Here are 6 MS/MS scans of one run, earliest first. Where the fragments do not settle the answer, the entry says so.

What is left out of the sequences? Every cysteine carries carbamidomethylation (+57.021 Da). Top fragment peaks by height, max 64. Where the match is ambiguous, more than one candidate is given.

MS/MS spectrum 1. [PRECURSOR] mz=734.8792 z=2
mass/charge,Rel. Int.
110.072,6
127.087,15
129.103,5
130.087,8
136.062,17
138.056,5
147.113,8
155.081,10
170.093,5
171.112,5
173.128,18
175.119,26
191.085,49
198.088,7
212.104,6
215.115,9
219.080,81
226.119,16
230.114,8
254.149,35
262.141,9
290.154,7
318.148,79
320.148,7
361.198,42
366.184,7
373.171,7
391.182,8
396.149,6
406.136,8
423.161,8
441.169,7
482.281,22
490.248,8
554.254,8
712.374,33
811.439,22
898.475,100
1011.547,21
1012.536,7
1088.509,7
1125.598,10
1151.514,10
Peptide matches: {"GGTQNISVTEVHAR": "99%"}
Error: +0.6 ppm
Bonds covered: 7 of 13
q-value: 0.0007
Neutral mass: 1467.744 Da
Fragment matches:
* 175.12 = y1
* 482.28 = y4
* 712.37 = y6
* 811.44 = y7
* 898.48 = y8
* 1011.55 = y9
* 1125.60 = y10
* 366.18 = y3-NH3
* 198.09 = b3-H2O
* 441.17 = b5-NH3
* 554.25 = b6-NH3
* 110.07 = imm(H)

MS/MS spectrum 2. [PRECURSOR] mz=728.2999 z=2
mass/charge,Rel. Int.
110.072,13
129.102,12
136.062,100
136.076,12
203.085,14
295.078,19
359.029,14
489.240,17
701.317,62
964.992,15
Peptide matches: {"M[Oxidation]M[Oxidation]TMLDPDNAER": "80%", "M[Oxidation]MTM[Oxidation]LDPDNAER": "5%", "anything else": "15%"}
The peaks do not settle the modification site.
Neutral mass: 1454.585 Da
Fragment matches, taking the likeliest candidate:
* 489.24 = y4
* 701.32 = y6
* 295.08 = b2

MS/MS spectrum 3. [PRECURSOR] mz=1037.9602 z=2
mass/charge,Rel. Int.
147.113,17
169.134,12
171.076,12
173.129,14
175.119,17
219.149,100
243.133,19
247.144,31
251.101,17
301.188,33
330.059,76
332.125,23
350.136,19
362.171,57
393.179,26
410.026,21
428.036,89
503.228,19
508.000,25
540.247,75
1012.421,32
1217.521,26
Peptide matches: {"FVDFSYVDGNEYVFMDK": "90%"}
Error: +1.4 ppm
Bonds covered: 6 of 16
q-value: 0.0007
Protein's organism: Klebsiella pneumoniae
Neutral mass: 2073.906 Da
Fragment matches:
* 147.11 = y1
* 393.18 = y3
* 540.25 = y4
* 1217.52 = y10
* 247.14 = b2
* 362.17 = b3
* 219.15 = a2
* 251.10 = int(SY)
* 332.13 = int(DFS-H2O)
* 350.14 = int(DFS)

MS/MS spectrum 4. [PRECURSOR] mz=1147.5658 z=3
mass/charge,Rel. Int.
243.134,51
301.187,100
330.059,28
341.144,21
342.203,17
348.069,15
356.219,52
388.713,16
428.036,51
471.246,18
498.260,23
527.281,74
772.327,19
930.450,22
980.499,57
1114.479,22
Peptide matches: {"IELVEIPTNDETNDNIVTYWTPDQLPEPGK": "60%", "anything else": "40%"}
Neutral mass: 3439.676 Da
Fragment matches:
* 301.19 = y3
* 527.28 = y5
* 980.50 = y9
* 243.13 = b2
* 356.22 = b3
* 341.14 = int(PDQ)
* 342.20 = int(ELV)
* 471.25 = int(ELVE)

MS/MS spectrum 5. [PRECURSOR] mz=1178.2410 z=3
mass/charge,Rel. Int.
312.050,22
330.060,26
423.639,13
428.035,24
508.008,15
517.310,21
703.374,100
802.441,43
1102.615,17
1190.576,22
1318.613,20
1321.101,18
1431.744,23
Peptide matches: {"KGTLIDVEVFVNCQYGYDIQCEVVGETGIAR": "60%", "anything else": "40%"}
Neutral mass: 3531.701 Da
Fragment matches:
* 517.31 = y5
* 703.37 = y7
* 802.44 = y8
* 1190.58 = y11
* 1102.62 = b10

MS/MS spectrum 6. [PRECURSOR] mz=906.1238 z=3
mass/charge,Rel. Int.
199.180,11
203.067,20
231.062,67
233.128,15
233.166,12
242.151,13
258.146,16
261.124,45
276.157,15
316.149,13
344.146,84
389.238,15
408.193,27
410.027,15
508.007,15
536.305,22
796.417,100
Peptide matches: {"DDLLQVAMELEHIALNDPYFIEK": "90%"}
Error: +1.1 ppm
Bonds covered: 6 of 22
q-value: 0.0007
Neutral mass: 2715.350 Da
Fragment matches:
* 276.16 = y2
* 389.24 = y3
* 536.31 = y4
* 796.42 = y6
* 231.06 = b2
* 344.15 = b3
* 258.15 = y2-H2O
* 203.07 = a2
* 316.15 = a3
* 233.13 = int(PY-CO)
* 242.15 = int(LQ)
* 261.12 = int(PY)
* 408.19 = int(PYF)

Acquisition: The biological material was derived from Klebsiella pneumoniae. Conditions of this sample: extract: phosphopeptide enrichment. Digest: trypsin. Instrument: TripleTOF 5600.